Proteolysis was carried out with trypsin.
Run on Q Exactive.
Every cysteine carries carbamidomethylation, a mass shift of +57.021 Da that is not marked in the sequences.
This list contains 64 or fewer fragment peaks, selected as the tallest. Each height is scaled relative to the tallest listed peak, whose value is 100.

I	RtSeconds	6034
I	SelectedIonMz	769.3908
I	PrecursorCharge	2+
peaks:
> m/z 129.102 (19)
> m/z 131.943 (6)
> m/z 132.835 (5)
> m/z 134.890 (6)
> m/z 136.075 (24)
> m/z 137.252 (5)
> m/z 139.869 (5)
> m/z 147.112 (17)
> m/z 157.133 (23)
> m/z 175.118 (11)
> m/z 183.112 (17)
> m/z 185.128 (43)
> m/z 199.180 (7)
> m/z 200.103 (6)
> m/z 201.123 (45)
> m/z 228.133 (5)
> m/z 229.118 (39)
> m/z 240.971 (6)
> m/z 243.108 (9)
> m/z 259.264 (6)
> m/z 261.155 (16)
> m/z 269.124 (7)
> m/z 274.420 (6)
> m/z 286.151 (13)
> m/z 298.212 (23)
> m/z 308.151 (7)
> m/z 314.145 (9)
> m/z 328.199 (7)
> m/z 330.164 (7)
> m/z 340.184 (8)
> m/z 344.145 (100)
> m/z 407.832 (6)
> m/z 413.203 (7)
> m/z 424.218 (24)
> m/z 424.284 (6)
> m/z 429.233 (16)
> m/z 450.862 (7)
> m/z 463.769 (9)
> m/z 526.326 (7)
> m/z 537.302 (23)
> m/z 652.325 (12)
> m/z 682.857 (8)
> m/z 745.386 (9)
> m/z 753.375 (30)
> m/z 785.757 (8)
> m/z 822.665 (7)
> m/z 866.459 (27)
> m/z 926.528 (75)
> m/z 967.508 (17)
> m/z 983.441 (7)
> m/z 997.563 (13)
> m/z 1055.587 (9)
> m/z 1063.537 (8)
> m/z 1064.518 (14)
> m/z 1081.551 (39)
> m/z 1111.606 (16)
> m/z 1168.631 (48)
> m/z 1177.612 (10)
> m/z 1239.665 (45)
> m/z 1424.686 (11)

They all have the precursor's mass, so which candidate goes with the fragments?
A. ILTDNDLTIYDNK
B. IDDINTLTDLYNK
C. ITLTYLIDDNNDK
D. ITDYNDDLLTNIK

Best fit: B
Matches among the b and y ions: 6 for A, 12 for B, 2 for C and 3 for D.

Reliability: firm, 99%
Labelled peaks: 344.145 b3 | 201.123 a2 | 1081.551 y9 | 229.118 b2 | 753.375 y6 | 866.459 y7 | 136.075 immonium Y | 424.218 y3 | 537.302 y4 | 129.102 y1-H2O | 967.508 y8 | 147.112 y1 | 261.155 y2 | 1064.518 y9-NH3 | 652.325 y5 | 1424.686 y12 | 1177.612 y10-NH3 | 1063.537 y9-H2O | 330.164 internal LTD | 228.133 internal IN
Probable second peptide in the scan: ALIAGGGAPEIELAVR (2+), giving 175.118 y1 | 185.128 b2 | 298.212 b3 | 926.528 y8 | 997.563 y9 | 1111.606 y11 | 1168.631 y12 | 1239.665 y13